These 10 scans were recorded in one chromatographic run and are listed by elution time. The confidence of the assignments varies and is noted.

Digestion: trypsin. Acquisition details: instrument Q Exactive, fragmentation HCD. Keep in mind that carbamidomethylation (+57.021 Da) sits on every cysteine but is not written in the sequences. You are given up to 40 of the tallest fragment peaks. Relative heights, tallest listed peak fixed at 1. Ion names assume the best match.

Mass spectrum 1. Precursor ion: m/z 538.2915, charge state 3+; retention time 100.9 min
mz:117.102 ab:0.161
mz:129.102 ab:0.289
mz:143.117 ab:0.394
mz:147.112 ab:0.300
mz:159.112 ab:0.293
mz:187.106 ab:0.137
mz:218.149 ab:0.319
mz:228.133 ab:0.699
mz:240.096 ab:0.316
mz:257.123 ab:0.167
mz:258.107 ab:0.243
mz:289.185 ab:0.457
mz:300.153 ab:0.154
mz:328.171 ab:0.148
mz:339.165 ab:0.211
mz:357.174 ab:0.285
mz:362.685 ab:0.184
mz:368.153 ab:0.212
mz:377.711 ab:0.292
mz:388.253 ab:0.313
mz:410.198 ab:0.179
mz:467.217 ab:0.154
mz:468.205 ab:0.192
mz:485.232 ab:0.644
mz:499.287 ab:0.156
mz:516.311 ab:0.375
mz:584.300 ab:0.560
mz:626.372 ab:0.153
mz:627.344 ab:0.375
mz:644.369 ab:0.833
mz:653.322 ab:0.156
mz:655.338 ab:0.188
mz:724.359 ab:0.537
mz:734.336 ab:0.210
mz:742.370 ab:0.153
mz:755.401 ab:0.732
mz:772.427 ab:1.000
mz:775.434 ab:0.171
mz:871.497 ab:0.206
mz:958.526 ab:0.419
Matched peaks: none made
Shortlist: not identified
Measured neutral mass: 1611.853 Da

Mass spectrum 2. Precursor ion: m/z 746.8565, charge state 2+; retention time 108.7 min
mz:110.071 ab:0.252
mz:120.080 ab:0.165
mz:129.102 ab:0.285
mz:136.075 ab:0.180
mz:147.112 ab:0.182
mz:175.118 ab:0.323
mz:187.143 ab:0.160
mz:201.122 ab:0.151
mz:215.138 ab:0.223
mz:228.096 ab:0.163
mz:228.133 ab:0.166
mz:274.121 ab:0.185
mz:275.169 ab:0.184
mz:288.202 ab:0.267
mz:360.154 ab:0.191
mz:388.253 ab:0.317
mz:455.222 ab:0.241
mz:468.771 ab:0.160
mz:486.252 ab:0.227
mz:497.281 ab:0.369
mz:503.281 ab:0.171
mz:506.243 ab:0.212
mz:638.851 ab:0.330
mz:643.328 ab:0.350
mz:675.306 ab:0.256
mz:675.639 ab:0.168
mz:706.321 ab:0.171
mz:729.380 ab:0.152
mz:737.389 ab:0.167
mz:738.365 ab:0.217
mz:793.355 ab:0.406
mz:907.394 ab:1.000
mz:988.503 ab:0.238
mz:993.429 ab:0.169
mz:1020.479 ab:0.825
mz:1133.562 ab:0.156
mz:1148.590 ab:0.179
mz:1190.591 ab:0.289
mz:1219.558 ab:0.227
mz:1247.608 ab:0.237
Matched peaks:
ion	m/z
y1 +K	147.112
y4 +TEE	506.243
y6 +AE	706.321
y7 +S	793.355
y8 +N	907.394
y9 +L	1020.479
y10 +L	1133.562
y11 +G	1190.591
y12 +G	1247.608
b5	360.154
y1-H2O	129.102
b3-H2O	228.096
b6-H2O	455.222
int GGL	228.133
Shortlist: {"GSTGGLLNSAETEEK": "99%"}
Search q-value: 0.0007
Measured neutral mass: 1491.698 Da

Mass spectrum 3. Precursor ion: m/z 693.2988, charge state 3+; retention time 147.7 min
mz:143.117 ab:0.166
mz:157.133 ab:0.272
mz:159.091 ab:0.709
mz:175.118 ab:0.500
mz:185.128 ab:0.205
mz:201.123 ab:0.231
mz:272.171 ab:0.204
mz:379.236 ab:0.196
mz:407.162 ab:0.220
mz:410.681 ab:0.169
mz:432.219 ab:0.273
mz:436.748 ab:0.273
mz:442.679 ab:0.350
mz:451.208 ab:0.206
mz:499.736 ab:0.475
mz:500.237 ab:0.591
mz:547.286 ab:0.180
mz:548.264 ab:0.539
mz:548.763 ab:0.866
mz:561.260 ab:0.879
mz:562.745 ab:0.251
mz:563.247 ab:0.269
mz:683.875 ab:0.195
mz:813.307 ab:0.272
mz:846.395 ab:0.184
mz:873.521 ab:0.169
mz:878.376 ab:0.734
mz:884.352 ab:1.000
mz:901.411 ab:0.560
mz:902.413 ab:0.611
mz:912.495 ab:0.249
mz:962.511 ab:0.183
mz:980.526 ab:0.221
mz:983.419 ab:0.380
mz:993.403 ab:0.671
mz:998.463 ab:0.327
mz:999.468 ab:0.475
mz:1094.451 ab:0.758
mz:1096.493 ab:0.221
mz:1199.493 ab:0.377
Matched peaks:
ion	m/z
y1 +R	175.118
y3 +QE	432.219
y4 +E	561.260
y6 +WM	878.376
y7 +D	993.403
y8 +T	1094.451
b8	813.307
b8²⁺	407.162
b9 +A	884.352
b9²⁺	442.679
b10 +V	983.419
b12 +TD	1199.493
int VT	201.123
Imm-W	159.091
Shortlist: {"M[Oxidation]GEVHDGAAVTDWMEQER at M+1": "85%"}
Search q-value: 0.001
Measured neutral mass: 2076.875 Da (M+1 peak)

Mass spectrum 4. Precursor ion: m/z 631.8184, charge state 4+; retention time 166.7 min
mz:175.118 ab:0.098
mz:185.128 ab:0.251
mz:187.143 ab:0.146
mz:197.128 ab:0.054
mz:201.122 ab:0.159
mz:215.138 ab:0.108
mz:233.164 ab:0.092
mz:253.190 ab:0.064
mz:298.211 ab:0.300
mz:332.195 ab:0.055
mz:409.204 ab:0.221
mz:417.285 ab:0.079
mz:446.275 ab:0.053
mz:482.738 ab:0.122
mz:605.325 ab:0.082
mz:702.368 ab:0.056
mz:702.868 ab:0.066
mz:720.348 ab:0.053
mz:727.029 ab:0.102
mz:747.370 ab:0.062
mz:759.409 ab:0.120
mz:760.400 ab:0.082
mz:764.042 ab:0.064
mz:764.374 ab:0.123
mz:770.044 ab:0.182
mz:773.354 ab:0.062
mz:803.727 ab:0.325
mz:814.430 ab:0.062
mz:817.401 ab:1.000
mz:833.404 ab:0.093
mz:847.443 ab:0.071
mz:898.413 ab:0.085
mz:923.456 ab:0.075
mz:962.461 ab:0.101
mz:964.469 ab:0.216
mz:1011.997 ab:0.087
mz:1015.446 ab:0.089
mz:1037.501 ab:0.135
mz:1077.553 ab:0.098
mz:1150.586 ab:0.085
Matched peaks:
ion	m/z
y3 +WLK	446.275
y6 +GQE	760.400
y7 +Y	923.456
y8 +N	1037.501
y9 +L	1150.586
y14²⁺	898.413
y15²⁺ +K	962.461
y16²⁺ +V	1011.997
y18³⁺ +GV	727.029
y19³⁺ +E	770.044
y20³⁺ +T	803.727
b2 +IT	215.138
b2-H2O	197.128
a2	187.143
Shortlist: {"ITEGVVKDEYTHLNYGQEWLK at M+2": "99%"}
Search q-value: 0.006
Measured neutral mass: 2523.244 Da (M+2 peak)

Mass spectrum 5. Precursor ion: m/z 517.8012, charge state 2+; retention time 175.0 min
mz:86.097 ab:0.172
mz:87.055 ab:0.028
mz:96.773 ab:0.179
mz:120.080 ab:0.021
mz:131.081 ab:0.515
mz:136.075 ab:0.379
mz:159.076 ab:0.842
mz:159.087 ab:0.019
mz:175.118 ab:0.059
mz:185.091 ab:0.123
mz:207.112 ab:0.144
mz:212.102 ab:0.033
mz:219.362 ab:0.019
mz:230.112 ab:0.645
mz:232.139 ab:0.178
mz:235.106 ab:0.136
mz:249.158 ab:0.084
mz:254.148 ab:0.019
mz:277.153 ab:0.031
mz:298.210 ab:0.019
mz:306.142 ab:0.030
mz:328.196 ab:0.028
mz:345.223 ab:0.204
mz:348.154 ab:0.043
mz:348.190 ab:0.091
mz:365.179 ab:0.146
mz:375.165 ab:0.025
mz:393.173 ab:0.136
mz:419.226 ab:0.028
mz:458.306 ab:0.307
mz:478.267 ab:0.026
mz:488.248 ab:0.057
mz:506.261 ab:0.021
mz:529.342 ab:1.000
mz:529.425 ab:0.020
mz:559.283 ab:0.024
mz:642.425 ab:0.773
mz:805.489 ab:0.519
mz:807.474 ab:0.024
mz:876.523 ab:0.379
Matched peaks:
ion	m/z
y1 +R	175.118
y2 +G	232.139
y3 +L	345.223
y4 +L	458.306
y5 +A	529.342
y6 +L	642.425
y7 +Y	805.489
y8 +A	876.523
b2 +SA	159.076
b3 +A	230.112
b4 +Y	393.173
b5 +L	506.261
y3-NH3	328.196
b3-H2O	212.102
b4-H2O	375.165
b5-H2O	488.248
b6-H2O	559.283
a2	131.081
a4	365.179
a5	478.267
int AY-CO	207.112
int AY	235.106
int YL-CO	249.158
int YL	277.153
int LAL	298.210
int AAY	306.142
int AYL	348.190
int AAYL	419.226
Imm-L/I	86.097
Imm-Y	136.075
Shortlist: {"SAAYLALLGR": "99%"}
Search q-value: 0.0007
Measured neutral mass: 1033.588 Da

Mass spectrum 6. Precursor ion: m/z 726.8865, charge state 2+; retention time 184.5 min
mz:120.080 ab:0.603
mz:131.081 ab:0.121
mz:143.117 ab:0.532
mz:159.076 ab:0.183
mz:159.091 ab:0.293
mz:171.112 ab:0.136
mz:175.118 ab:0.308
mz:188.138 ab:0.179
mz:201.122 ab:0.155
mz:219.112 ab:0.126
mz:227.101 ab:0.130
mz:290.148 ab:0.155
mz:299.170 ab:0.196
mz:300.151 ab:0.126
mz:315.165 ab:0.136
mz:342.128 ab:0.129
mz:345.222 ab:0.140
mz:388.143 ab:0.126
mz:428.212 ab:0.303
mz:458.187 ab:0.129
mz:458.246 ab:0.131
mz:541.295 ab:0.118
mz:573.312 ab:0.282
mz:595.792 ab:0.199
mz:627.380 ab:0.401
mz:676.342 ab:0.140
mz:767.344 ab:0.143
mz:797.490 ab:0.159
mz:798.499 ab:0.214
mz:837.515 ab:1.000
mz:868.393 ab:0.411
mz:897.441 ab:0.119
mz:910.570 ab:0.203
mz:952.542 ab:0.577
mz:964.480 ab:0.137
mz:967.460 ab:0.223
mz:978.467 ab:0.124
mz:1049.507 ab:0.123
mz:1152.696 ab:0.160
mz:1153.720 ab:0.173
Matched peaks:
ion	m/z
y1 +R	175.118
y5	627.380
y7 +PL	837.515
y8 +D	952.542
b2 +SA	159.076
b5 +GN[Deamidated]G	388.143
a2	131.081
Shortlist: {"SAGN[Deamidated]GIDPLPLIER": "85%"}
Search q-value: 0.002
Measured neutral mass: 1451.758 Da

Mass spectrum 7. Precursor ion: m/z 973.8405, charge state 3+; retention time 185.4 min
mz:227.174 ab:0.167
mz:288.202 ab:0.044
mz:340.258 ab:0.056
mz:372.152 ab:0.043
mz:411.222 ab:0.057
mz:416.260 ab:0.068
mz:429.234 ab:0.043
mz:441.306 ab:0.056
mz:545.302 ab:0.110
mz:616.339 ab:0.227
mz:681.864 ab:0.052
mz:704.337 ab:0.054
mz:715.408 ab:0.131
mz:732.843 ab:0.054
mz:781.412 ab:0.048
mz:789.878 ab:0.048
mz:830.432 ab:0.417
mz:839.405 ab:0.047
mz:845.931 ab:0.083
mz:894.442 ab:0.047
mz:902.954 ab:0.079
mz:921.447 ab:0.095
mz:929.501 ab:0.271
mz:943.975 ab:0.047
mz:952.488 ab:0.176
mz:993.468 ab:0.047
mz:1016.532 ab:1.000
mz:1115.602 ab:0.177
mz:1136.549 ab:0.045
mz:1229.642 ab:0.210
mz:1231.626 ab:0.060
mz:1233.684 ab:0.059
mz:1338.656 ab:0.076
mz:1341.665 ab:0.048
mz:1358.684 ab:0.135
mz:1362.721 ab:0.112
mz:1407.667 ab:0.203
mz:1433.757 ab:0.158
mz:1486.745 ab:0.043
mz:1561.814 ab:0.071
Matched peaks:
ion	m/z
y2 +IR	288.202
y3 +Q	416.260
y4 +E	545.302
y5 +A	616.339
y6 +V	715.408
y7 +D	830.432
b2 +LI	227.174
b3 +L	340.258
b4 +T	441.306
b12	1233.684
b13 +E	1362.721
b13²⁺	681.864
b14 +A	1433.757
b15 +Q	1561.814
b15²⁺	781.412
b16²⁺ +E	845.931
b17²⁺ +N	902.954
b18²⁺ +V	952.488
b17-NH3²⁺	894.442
b18-NH3²⁺	943.975
int QEN	372.152
Shortlist: {"LILTPHLGASTEEAQENVAIDVAEQIR at M+2": "85%", "LILTPHLGASTEEAQEN[Deamidated]VAIDVAEQIR at M+1": "5%"}
Deamidation and a 13C precursor both add about 1 Da.
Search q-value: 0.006
Measured neutral mass: 2918.500 Da (M+2 peak)

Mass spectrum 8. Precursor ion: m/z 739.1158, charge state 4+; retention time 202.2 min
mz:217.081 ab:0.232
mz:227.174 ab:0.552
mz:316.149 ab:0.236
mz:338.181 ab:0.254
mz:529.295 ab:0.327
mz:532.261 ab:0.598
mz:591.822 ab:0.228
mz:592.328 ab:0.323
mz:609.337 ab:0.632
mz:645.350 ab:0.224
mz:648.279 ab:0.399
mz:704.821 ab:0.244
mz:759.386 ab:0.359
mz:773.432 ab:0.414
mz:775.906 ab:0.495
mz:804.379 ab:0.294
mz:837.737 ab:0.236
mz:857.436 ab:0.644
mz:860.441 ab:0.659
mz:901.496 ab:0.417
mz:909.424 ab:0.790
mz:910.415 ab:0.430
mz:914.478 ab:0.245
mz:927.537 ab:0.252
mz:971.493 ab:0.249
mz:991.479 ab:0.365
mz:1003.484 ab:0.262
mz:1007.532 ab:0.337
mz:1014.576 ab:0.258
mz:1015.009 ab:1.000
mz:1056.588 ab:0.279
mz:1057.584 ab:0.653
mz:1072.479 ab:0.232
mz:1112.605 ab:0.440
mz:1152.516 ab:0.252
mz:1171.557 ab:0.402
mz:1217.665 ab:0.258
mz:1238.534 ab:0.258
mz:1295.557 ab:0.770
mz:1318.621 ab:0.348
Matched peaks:
ion	m/z
y2 +YR	338.181
y4 +GH	532.261
y5 +I	645.350
y6 +N	759.386
y7 +T	860.441
y8 +M	991.479
y10 +SC	1238.534
y11 +G	1295.557
y11²⁺	648.279
y12²⁺ +I	704.821
y21³⁺	804.379
y24³⁺ +SEV	909.424
b2 +LL	227.174
int SEV	316.149
Shortlist: {"LLSEVAGDRIDEVFIGSCMTNIGHYR at M+1": "90%"}
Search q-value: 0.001
Measured neutral mass: 2952.434 Da (M+1 peak)

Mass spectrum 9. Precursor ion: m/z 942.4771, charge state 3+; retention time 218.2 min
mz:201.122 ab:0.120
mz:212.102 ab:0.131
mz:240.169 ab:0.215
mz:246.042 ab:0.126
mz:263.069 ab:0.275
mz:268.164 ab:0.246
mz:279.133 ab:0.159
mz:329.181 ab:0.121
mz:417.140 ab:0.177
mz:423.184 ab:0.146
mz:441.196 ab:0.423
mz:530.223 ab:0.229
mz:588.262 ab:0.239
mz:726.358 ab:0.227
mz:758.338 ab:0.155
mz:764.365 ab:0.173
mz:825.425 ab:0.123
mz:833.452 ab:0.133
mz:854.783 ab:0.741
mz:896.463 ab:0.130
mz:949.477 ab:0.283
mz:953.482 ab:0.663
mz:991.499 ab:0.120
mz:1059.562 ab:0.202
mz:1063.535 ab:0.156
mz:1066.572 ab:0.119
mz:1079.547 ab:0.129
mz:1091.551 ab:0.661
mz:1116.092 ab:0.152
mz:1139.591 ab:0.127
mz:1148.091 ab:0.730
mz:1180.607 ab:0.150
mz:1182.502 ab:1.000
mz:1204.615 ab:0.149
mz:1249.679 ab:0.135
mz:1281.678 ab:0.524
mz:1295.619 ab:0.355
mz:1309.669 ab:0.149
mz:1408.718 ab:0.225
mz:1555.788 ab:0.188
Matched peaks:
ion	m/z
y7	764.365
y9 +NI	991.499
y11 +NV	1204.615
y18²⁺	949.477
Shortlist: {"DMPGIIGQLGSLLGEHNVNIASM[Oxidation]QVGR at M+3": "40%", "DMPGIIGQ[Deamidated]LGSLLGEHNVNIASM[Oxidation]QVGR at M+2": "20%"}
Deamidation and a 13C precursor both add about 1 Da.
Measured neutral mass: 2824.409 Da (M+3 peak)

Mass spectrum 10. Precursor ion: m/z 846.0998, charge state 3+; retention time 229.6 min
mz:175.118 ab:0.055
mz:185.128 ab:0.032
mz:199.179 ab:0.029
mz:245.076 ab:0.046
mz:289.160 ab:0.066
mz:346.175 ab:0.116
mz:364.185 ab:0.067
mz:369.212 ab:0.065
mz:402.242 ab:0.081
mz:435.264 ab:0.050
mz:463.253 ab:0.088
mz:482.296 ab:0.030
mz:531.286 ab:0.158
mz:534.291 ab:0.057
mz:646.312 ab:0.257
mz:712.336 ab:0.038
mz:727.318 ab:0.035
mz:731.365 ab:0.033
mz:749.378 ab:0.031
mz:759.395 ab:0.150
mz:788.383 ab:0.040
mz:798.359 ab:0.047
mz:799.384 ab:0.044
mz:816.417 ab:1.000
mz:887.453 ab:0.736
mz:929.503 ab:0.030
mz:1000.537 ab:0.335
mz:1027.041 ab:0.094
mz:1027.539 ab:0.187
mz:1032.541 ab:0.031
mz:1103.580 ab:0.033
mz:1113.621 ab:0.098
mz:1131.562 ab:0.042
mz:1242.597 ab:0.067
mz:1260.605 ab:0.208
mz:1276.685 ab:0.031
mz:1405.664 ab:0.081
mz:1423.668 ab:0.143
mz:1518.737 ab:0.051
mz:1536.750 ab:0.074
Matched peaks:
ion	m/z
y1 +R	175.118
y2 +N	289.160
y3 +I	402.242
y4 +E	531.286
y5 +D	646.312
y6 +L	759.395
y7 +G	816.417
y8 +A	887.453
y9 +I	1000.537
y10 +L	1113.621
y11 +Y	1276.685
b3 +YSL	364.185
b4 +V	463.253
b5 +A	534.291
b8 +GGT	749.378
b12	1131.562
b13 +E	1260.605
b14 +Y	1423.668
b15 +L	1536.750
y7-NH3	799.384
b3-H2O	346.175
b8-H2O	731.365
b9-H2O	788.383
b13-H2O	1242.597
b14-H2O	1405.664
b15-H2O	1518.737
int IA	185.128
int DE	245.076
int TGPL	369.212
Shortlist: {"YSLVAGGTGPLDEYLIAGLDEINR": "99%"}
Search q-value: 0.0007
Measured neutral mass: 2535.278 Da